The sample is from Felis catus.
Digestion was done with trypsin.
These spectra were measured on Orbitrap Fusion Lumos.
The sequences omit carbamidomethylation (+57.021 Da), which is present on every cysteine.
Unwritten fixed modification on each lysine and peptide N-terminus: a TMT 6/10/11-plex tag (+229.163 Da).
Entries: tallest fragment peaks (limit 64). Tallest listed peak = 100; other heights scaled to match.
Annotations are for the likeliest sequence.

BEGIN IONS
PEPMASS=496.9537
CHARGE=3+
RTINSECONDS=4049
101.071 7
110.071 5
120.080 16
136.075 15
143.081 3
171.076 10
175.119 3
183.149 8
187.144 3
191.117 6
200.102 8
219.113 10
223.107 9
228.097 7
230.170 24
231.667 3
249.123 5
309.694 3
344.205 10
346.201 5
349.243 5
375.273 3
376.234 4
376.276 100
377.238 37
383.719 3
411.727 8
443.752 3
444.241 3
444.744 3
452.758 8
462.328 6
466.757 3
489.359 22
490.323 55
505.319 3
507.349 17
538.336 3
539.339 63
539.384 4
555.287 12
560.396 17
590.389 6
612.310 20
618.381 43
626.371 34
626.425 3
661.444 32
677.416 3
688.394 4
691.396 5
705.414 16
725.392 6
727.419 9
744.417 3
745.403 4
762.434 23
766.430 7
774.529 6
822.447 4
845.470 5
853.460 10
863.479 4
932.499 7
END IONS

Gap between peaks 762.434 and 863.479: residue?
A gap of 101.045 fits threonine (T), residue mass 101.048.

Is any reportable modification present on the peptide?
Modifications to report: none.

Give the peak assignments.
y1 +K at 376.276, y2 +Y at 539.339, y3 +S at 626.371, y4 +T at 727.419, b1 +F at 377.238, b2 +L at 490.323, b3 +Q at 618.381, b4 +S at 705.414, b5 +G at 762.434, b6 +T at 863.479, y5-H2O at 766.430, y5-H2O++ at 383.719, y6-H2O at 853.460, b5-H2O at 744.417, b5-NH3 at 745.403, b6-H2O at 845.470, b7-H2O at 932.499, a1 at 349.243, a2 at 462.328, a3 at 590.389, a4 at 677.416, immonium Q at 101.071, immonium F at 120.080, immonium Y at 136.075, cleaved tag at 230.170

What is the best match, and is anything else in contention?
FLQSGTSYK
Confidence: 99%
Not ruled out: none

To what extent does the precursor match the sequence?
By calculation the m/z is 496.9536, which means an error of +0.2 ppm.

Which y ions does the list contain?
y1, y2, y3 and y4.